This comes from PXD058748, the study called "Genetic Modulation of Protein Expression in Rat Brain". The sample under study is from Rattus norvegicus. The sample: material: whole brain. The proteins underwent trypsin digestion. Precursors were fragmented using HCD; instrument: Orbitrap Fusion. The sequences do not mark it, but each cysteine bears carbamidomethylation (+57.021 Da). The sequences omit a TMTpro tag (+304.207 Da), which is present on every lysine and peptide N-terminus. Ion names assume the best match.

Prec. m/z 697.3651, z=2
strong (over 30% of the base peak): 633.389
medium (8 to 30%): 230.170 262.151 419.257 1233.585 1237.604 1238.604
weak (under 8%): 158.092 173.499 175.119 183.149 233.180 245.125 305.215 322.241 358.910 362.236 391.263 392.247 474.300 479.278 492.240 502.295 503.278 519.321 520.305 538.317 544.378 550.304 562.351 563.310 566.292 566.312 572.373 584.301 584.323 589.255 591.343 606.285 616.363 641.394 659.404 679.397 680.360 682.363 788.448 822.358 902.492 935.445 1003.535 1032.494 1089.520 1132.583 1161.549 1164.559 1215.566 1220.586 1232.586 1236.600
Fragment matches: 175.119 -> y1 +R, 262.151 -> y2 +S, 492.240 -> y4 +TE, 606.285 -> y5 +N, 822.358 -> y7 +SE, 935.445 -> y8 +L, 1032.494 -> y9 +P, 362.236 -> b1 +G, 572.373 -> b3 +PL, 659.404 -> b4 +S, 788.448 -> b5 +E, 902.492 -> b6 +N, 1003.535 -> b7 +T, 1132.583 -> b8 +E, 158.092 -> y1-NH3, 245.125 -> y2-NH3, 589.255 -> y5-NH3, 641.394 -> b4-H2O, 544.378 -> a3, 305.215 -> tag ion
Candidate sequences: {"GPLSENTESR": 0.99}
Mods: only the fixed ones
Elemental formula: C51[13C]7H97N15[15N]2O22
Calculated mass: 1392.7170 Da
Error: -0.9 ppm
Matched intensity: 18%
Bonds covered: 9 of 9
Source protein: Small ribosomal subunit protein uS9m (Mrps9, A6INQ7)
Species: Rattus norvegicus
Order not fixed by the main ion series: none